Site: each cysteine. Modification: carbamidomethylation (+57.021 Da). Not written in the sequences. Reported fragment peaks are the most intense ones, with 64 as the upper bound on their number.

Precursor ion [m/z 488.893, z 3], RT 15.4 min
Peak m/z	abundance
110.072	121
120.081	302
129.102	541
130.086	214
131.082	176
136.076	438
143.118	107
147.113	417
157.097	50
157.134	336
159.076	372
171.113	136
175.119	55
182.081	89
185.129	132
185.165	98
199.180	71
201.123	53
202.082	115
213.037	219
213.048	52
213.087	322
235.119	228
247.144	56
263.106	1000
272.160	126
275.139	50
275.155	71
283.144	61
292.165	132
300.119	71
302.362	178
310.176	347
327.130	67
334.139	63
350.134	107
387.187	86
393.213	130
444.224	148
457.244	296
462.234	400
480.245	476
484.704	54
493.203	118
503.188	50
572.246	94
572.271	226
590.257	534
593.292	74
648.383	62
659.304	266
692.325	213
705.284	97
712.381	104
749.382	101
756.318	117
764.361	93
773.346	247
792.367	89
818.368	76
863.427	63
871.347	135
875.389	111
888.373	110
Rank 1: KYTSPDNSDFYK [confident]
Modified residues: none
Chemical formula: C66H93N15O23
Calculated mass: 1463.6569 Da
Intensity explained: 51%
Cleavages seen: 10 of 11
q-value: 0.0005
Neutral mass: 1463.657 Da
Cleavage: one end was not made by the enzyme
Order taken from the database: K1-Y2
Annotated peaks: 147.113 -> y1, 310.176 -> y2, 457.244 -> y3, 572.271 -> y4, 659.304 -> y5, 773.346 -> y6, 888.373 -> y7, 292.165 -> b2, 393.213 -> b3, 480.245 -> b4, 692.325 -> b6, 129.102 -> y1-H2O, 130.086 -> y1-NH3, 756.318 -> y6-NH3, 871.347 -> y7-NH3, 484.704 -> y8-NH3^2+, 275.139 -> b2-NH3, 462.234 -> b4-H2O, 875.389 -> b8-H2O, 202.082 -> int(NS), 213.087 -> int(PD), 300.119 -> int(SPD), 327.130 -> int(PDN), 350.134 -> int(SDF), 120.081 -> F immonium, 136.076 -> Y immonium

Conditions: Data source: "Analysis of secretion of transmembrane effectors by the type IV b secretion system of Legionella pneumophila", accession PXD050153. The origin of the sample is Legionella pneumophila. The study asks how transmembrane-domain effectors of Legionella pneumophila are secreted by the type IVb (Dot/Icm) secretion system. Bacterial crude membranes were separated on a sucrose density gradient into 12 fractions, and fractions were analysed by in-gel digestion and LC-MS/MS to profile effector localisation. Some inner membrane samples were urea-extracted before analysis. Proteins were proteolysed with trypsin. Data were collected with HCD fragmentation on Q Exactive.